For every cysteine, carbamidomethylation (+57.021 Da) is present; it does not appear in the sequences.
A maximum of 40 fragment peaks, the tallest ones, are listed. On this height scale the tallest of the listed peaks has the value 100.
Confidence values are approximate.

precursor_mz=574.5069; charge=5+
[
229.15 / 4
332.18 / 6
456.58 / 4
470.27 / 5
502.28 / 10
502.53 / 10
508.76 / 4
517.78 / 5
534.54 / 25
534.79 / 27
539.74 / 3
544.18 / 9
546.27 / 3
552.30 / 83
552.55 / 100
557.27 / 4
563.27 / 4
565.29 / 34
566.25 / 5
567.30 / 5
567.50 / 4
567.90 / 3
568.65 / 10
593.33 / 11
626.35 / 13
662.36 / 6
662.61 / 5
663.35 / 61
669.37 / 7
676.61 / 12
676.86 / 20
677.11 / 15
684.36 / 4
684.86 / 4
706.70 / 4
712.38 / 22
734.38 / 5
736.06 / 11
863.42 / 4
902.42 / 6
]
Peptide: SARRARAPRAEVEEVVVEEAPKAGSGF, probability 0.60
Neutral mass: 2867.498 Da
Peak annotations: 663.35 y_7, 332.18 y_7^2, 734.38 y_8 +A, 863.42 y_9 +E, 546.27 y_11^2 +VE, 593.33 b_16^3, 626.35 b_17^3 +V, 669.37 b_18^3 +E, 712.38 b_19^3 +E, 736.06 b_20^3 +A

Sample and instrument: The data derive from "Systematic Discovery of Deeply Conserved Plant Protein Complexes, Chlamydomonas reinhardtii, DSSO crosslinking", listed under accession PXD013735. Taxon: Chlamydomonas reinhardtii. Co-fractionation and crosslinking mass spectrometry to discover conserved protein complexes in Chlamydomonas reinhardtii. A native cell extract was separated by size exclusion chromatography. Each fraction was crosslinked with DSSO and digested with trypsin or chymotrypsin, and each digest was run twice. Recorded for this sample: run type: fraction series; strain: UTEX 90; material: whole-cell native extract; treatment: DSSO crosslinking (0.5 mM, 1 hour); extract: size exclusion chromatography fraction of native extract; fraction: SEC fraction 19. Cleavage enzyme: chymotrypsin. Which instrument and fragmentation? Orbitrap Fusion Lumos and CID.